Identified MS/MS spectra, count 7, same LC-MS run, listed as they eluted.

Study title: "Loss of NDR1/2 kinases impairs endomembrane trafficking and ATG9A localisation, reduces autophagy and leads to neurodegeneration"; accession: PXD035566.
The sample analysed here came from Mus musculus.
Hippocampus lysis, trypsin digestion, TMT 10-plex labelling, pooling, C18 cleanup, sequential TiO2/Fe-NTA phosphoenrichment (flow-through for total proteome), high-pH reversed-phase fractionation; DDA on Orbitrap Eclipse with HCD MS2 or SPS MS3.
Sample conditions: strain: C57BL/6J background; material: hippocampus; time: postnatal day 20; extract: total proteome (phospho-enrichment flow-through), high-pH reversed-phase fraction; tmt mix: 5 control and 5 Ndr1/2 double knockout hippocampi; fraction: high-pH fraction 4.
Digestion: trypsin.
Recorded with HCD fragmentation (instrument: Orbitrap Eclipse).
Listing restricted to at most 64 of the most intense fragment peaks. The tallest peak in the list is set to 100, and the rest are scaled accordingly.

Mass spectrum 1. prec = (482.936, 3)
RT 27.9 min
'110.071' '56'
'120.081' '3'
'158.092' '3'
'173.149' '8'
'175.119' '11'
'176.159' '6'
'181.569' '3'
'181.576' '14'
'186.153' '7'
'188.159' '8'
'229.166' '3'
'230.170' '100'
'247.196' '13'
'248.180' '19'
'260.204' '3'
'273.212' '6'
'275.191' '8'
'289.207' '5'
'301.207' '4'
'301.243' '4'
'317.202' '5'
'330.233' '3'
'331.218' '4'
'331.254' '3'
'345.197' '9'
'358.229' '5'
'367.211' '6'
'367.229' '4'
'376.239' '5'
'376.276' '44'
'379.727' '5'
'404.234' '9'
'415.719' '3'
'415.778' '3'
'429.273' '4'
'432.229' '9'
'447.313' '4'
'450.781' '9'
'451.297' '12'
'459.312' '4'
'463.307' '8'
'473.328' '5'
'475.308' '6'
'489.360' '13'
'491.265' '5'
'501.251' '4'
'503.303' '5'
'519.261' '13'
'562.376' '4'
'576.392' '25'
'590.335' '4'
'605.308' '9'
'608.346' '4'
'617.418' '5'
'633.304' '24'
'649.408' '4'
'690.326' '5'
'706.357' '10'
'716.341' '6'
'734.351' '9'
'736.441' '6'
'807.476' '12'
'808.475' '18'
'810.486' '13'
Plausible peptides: {"(tmt)-DSSNTHSLK(tmt)": 0.99}
Assigned peaks: 110.071 immonium H | 230.170 intact tag | 317.202 a1 | 345.197 b1 | 376.276 y1 | 404.234 a2 | 432.229 b2 | 489.360 y2 | 491.265 a3 | 501.251 b3-H2O | 519.261 b3 | 576.392 y3 | 605.308 a4 | 633.304 b4 | 706.357 a5 | 716.341 b5-H2O | 734.351 b5

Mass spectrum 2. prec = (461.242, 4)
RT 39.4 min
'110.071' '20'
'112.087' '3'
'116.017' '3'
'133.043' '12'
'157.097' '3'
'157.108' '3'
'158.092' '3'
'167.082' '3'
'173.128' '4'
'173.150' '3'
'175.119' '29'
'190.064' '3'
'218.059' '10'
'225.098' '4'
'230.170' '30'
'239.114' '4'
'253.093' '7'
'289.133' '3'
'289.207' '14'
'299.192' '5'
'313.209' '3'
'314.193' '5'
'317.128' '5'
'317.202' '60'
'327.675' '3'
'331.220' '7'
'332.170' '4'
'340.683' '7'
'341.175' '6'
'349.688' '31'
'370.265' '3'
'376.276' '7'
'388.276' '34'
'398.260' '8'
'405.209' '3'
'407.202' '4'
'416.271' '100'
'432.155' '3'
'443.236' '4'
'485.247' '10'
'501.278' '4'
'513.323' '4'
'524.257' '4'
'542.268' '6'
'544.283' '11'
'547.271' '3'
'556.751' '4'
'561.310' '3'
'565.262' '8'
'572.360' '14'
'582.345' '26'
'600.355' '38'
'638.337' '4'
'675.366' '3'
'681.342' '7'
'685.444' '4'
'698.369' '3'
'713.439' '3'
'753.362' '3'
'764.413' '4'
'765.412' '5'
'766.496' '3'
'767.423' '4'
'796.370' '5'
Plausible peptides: {"(tmt)-SVPSLC(cam)GVDHTERR": 0.99}
Assigned peaks: 110.071 immonium H | 112.087 immonium R-NH3 | 133.043 immonium C(cam) | 157.097 int. GV | 157.108 y1-H2O | 158.092 y1-NH3 | 175.119 y1 | 190.064 int. C(cam)G-CO | 218.059 int. C(cam)G | 225.098 int. DH-CO | 230.170 intact tag | 239.114 int. HT | 253.093 int. DH | 289.207 a1 | 313.209 y2-H2O | 314.193 y2-NH3 | 317.128 int. C(cam)GV | 317.202 b1 | 331.220 y2 | 340.683 y5-H2O++ | 341.175 y5-NH3++ | 349.688 y5++ | 388.276 a2 | 398.260 b2-H2O | 407.202 y6++ | 416.271 b2 | 432.155 int. C(cam)GVD | 443.236 y3-NH3 | 485.247 y8++ | 513.323 b3 | 524.257 int. HTER | 544.283 y4-NH3 | 556.751 y9-NH3++ | 561.310 y4 | 565.262 y9++ | 572.360 a4 | 582.345 b4-H2O | 600.355 b4 | 681.342 y5-NH3 | 685.444 a5 | 698.369 y5 | 713.439 b5 | 796.370 y6-NH3

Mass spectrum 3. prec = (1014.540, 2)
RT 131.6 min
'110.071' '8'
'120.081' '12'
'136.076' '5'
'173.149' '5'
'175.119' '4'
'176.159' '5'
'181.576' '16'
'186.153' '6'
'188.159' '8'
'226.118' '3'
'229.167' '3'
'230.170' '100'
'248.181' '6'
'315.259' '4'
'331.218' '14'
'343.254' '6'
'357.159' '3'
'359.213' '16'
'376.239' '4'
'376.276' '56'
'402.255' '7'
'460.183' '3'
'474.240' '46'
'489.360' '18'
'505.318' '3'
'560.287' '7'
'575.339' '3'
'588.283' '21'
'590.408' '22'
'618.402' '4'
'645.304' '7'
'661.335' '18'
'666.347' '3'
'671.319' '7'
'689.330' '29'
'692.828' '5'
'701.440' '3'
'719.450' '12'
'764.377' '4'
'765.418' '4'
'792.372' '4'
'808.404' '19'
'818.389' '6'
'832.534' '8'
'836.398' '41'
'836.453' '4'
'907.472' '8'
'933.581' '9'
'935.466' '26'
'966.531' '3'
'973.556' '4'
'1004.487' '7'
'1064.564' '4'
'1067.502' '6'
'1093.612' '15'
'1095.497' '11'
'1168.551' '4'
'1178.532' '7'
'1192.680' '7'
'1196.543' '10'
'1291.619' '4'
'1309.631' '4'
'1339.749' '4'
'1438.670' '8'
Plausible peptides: {"(tmt)-EDNTFVC(cam)TLETLK(tmt)": 0.99}
Assigned peaks: 120.081 immonium F | 230.170 intact tag | 331.218 a1 | 359.213 b1 | 376.276 y1 | 474.240 b2 | 489.360 y2 | 560.287 a3 | 588.283 b3 | 590.408 y3 | 661.335 a4 | 671.319 b4-H2O | 689.330 b4 | 701.440 y4-H2O | 719.450 y4 | 808.404 a5 | 818.389 b5-H2O | 832.534 y5 | 836.398 b5 | 907.472 a6 | 933.581 y6 | 935.466 b6 | 1067.502 a7 | 1093.612 y7 | 1095.497 b7 | 1168.551 a8 | 1178.532 b8-H2O | 1192.680 y8 | 1196.543 b8 | 1291.619 b9-H2O | 1309.631 b9 | 1339.749 y9 | 1438.670 b10

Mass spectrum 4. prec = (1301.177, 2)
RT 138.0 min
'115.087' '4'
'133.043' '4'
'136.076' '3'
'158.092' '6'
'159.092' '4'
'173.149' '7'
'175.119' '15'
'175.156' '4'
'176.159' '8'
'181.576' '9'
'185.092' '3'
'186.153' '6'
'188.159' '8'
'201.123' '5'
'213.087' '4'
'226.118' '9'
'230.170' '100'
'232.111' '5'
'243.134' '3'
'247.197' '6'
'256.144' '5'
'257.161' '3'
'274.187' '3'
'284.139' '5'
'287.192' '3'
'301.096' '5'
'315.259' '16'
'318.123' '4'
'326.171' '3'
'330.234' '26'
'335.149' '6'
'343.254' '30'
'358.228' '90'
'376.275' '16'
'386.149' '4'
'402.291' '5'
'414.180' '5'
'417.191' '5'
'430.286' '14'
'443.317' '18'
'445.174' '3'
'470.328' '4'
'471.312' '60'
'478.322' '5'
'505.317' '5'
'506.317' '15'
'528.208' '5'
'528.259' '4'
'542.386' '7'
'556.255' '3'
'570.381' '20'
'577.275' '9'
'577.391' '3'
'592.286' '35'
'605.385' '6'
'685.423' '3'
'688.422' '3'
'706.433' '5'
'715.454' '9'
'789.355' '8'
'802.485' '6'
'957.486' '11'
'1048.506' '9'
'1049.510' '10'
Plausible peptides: {"(tmt)-QLVPQC(cam)GLTVIDLEVDGTC(cam)VR": 0.90}
Assigned peaks: 133.043 immonium C(cam) | 158.092 y1-NH3 | 175.119 y1 | 201.123 int. TV | 226.118 int. PQ | 230.170 intact tag | 243.134 int. LE | 257.161 y2-NH3 | 274.187 y2 | 330.234 a1 | 358.228 b1 | 386.149 int. PQC(cam) | 417.191 y3-NH3 | 443.317 a2 | 471.312 b2 | 542.386 a3 | 556.255 int. PQC(cam)GL | 570.381 b3 | 592.286 y5 | 789.355 y7-NH3 | 1048.506 y9 | 1049.510 y9 isotope

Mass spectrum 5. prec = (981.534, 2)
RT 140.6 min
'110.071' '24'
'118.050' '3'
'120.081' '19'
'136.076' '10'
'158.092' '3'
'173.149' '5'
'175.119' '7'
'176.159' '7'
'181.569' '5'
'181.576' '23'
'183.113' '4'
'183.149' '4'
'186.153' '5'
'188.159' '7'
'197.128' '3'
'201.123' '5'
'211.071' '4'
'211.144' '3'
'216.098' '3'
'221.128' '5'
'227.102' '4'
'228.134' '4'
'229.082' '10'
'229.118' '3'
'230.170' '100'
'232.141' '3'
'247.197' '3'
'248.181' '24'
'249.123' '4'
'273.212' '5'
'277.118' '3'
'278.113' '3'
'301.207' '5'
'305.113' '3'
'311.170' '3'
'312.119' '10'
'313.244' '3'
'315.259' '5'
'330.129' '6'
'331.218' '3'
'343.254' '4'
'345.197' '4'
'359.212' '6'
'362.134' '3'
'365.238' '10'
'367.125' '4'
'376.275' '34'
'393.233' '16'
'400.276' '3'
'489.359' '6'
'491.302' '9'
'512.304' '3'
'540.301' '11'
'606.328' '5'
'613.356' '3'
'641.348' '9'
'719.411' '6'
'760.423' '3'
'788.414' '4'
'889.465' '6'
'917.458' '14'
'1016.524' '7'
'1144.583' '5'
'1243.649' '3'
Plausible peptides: {"(tmt)-YFTFEVQVLDDK(tmt)": 0.99}
Assigned peaks: 120.081 immonium F | 136.076 immonium Y | 230.170 intact tag | 365.238 a1 | 376.275 y1 | 393.233 b1 | 491.302 y2 | 512.304 a2 | 540.301 b2 | 606.328 y3 | 613.356 a3 | 641.348 b3 | 719.411 y4 | 760.423 a4 | 788.414 b4 | 889.465 a5 | 917.458 b5 | 1016.524 b6 | 1144.583 b7 | 1243.649 b8

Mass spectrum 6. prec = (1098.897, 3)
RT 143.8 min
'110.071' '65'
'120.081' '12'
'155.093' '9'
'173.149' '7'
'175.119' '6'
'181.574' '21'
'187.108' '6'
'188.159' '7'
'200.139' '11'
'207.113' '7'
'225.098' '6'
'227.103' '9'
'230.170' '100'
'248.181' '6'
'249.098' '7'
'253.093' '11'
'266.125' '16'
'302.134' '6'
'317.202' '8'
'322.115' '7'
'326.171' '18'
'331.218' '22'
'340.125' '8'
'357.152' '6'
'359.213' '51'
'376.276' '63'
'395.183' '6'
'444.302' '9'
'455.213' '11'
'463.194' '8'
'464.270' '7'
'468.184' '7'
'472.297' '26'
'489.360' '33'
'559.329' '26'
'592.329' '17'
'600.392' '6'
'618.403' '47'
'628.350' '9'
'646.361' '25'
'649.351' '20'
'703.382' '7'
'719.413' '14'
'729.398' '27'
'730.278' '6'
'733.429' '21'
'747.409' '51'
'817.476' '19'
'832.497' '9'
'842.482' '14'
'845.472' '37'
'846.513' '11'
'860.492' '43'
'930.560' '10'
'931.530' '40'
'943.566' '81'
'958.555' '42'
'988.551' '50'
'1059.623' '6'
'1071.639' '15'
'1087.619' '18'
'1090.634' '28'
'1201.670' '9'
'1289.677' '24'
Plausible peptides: {"(tmt)-ELSSTLAGVSDVSFDSDHQFPLDELK(tmt)": 0.99}
Assigned peaks: 110.071 immonium H | 120.081 immonium F | 187.108 int. VS | 225.098 int. DH-CO | 230.170 intact tag | 253.093 int. DH | 266.125 int. HQ | 302.134 int. VSD | 322.115 int. SDH-H2O | 326.171 int. PLD | 331.218 a1 | 340.125 int. SDH | 359.213 b1 | 376.276 y1 | 444.302 a2 | 455.213 int. PLDE | 468.184 int. SDHQ | 472.297 b2 | 489.360 y2 | 559.329 b3 | 600.392 y3-H2O | 618.403 y3 | 628.350 b4-H2O | 646.361 b4 | 719.413 a5 | 729.398 b5-H2O | 733.429 y4 | 747.409 b5 | 832.497 a6 | 842.482 b6-H2O | 846.513 y5 | 860.492 b6 | 931.530 b7 | 943.566 y6 | 988.551 b8 | 1059.623 a9 | 1087.619 b9 | 1090.634 y7 | 1201.670 y8-NH3 | 1289.677 b11

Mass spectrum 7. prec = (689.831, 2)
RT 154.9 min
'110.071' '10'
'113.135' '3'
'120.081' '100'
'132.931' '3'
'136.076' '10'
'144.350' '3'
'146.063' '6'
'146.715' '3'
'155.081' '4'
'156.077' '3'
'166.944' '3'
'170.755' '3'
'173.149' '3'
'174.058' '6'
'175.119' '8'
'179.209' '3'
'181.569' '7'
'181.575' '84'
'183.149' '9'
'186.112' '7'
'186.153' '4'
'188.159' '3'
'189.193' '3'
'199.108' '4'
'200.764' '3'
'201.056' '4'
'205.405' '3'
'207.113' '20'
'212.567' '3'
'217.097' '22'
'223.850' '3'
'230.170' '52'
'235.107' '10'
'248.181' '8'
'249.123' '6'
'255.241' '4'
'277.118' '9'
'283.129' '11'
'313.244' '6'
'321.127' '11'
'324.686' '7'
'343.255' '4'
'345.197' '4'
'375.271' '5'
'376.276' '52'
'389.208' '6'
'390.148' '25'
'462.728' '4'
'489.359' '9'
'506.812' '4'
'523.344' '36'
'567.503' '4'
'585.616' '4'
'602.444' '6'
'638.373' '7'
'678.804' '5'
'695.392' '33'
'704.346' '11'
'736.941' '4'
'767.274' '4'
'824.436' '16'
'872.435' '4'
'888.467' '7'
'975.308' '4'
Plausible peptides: {"(ac)-MFSFEGDFK(tmt)": 0.99}
Assigned peaks: 120.081 immonium F | 146.063 a1 | 174.058 b1 | 230.170 intact tag | 321.127 b2 | 376.276 y1 | 390.148 b3-H2O | 523.344 y2 | 638.373 y3 | 695.392 y4 | 824.436 y5